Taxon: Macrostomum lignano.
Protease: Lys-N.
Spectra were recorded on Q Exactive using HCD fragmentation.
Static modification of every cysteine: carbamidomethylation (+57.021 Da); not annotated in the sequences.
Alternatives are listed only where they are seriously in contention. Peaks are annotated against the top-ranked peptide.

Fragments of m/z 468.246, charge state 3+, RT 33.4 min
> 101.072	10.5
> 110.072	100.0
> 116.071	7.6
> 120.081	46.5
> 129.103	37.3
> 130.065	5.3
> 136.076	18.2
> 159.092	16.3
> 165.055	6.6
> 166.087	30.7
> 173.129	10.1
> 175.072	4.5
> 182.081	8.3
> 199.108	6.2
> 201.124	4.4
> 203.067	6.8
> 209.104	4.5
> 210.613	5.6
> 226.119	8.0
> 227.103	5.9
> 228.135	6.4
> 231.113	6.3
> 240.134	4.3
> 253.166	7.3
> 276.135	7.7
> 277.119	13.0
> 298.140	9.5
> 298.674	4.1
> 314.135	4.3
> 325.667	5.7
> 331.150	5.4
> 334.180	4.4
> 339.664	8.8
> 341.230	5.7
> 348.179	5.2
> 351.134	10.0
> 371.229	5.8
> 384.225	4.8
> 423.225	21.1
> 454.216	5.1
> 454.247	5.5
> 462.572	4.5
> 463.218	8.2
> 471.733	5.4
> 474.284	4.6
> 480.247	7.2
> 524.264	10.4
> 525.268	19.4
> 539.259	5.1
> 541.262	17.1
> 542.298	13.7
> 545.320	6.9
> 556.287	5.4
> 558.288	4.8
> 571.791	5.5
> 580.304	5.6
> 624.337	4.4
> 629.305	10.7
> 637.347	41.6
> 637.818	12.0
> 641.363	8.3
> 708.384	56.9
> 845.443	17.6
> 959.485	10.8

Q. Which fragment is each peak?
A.
182.081 → y1 +Y
524.264 → y3 +RW
637.347 → y4 +L
708.384 → y5 +A
845.443 → y6 +H
423.225 → y6 2+
959.485 → y7 +N
480.247 → y7 2+
580.304 → y9 2+ +SL
637.818 → y10 2+ +D
166.087 → b3 2+ +KDS
558.288 → b5 +LN
348.179 → b6 2+ +H
471.733 → y7-NH3 2+
571.791 → y9-NH3 2+
629.305 → y10-NH3 2+
226.119 → b2-H2O
227.103 → b2-NH3
314.135 → b3-NH3
541.262 → b5-NH3
339.664 → b6-NH3 2+
462.572 → p-NH3 3+
173.129 → internal SL-CO
175.072 → internal DS-CO
201.124 → internal SL
203.067 → internal DS
209.104 → internal HA
228.135 → internal LN
341.230 → internal ALR
110.072 → immonium H
136.076 → immonium Y
159.092 → immonium W

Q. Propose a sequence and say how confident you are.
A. {"KDSLNHALRWY": "99%"}

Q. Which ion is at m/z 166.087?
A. Identity of m/z 166.087: b3 2+ - the first 3 residues (KDS), charge 2+.

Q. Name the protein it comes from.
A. Elongation factor 1-beta (A0A1I8H1D8), residues 46 to 56; number of other genes with the same peptide: 5.